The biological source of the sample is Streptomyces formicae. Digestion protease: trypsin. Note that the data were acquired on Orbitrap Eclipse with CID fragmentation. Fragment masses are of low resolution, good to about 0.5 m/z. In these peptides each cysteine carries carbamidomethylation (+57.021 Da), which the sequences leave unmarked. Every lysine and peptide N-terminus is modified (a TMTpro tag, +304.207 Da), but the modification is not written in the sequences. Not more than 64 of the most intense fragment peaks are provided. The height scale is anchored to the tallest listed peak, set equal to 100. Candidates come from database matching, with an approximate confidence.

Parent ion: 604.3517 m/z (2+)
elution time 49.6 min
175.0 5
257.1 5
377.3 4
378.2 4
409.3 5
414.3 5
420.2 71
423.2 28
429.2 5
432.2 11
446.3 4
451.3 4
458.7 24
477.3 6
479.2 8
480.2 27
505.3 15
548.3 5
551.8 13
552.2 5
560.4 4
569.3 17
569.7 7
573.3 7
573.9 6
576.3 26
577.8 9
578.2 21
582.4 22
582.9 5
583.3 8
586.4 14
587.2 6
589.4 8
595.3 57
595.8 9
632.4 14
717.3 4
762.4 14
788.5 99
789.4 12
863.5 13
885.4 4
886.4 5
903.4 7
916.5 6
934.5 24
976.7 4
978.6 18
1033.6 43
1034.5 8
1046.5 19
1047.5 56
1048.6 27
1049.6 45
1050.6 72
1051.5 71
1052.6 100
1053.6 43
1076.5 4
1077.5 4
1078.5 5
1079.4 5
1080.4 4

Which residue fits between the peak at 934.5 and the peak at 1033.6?
The gap equals 99.1 and corresponds to valine (V), which has a residue mass of 99.1.

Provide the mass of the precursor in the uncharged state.
The neutral mass is 1206.689 Da, from (m/z − 1.00728) × 2.

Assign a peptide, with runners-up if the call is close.
DGVSVTAVR, very strong

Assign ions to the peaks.
y8+ 788.5, b1+ 420.2, precursor-H2O++ 595.3, b8+ 1033.6, b3+ 576.3, b7+ 934.5, y6+ 632.4, b5+ 762.4, b6+ 863.5, y8+ iso1 789.4, b8+ iso1 1034.5, b7-H2O+ 916.5, b2+ 477.3, y4-NH3+ 429.2, a3+ 548.3, y1+ 175.0, y2-NH3+ 257.1, y4+ 446.3

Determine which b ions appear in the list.
b1, b2, b3, b5, b6, b7 and b8.